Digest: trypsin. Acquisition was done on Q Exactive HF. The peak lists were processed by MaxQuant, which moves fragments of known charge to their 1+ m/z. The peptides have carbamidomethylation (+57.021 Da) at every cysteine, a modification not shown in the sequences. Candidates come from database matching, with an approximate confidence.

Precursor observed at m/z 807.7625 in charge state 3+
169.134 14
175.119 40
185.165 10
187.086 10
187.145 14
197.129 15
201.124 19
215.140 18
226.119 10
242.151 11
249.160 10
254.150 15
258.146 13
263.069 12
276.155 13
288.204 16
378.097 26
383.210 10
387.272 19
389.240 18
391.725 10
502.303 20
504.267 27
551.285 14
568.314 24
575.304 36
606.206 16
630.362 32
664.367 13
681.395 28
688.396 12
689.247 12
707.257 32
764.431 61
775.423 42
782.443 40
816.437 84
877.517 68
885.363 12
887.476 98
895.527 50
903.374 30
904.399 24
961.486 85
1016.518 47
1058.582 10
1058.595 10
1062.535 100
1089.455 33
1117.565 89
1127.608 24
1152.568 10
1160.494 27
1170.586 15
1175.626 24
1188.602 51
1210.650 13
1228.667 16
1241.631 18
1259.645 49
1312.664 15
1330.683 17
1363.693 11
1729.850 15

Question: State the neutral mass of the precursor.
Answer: Subtract 1.00728 from the m/z and multiply the result by 3: 2420.266 Da.

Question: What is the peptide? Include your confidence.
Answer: PGVSNLLTIYSTLTGESIADLEK (prob. 99%)

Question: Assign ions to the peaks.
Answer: y10 1062.535; y9 961.486; b9-H2O 877.517; b8-H2O 764.431; b9 895.527; y12-NH3 1259.645; y7 775.423; b8 782.443; y5 575.304; b7 681.395; y4 504.267; b11-H2O 1127.608; b6 568.314; y11 1175.626; internal SI 201.124; internal LT 215.140; y3 389.240; b12-H2O 1228.667; internal LT-H2O 197.129; b3 254.150; internal LT-CO 187.145; b6-NH3 551.285; y2-H2O 258.146; b7-NH3 664.367; y2 276.155; y6 688.396; y13 1363.693; b10 1058.582

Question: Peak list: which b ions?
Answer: b3, b6, b7, b8, b9 and b10.

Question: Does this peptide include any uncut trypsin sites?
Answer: No.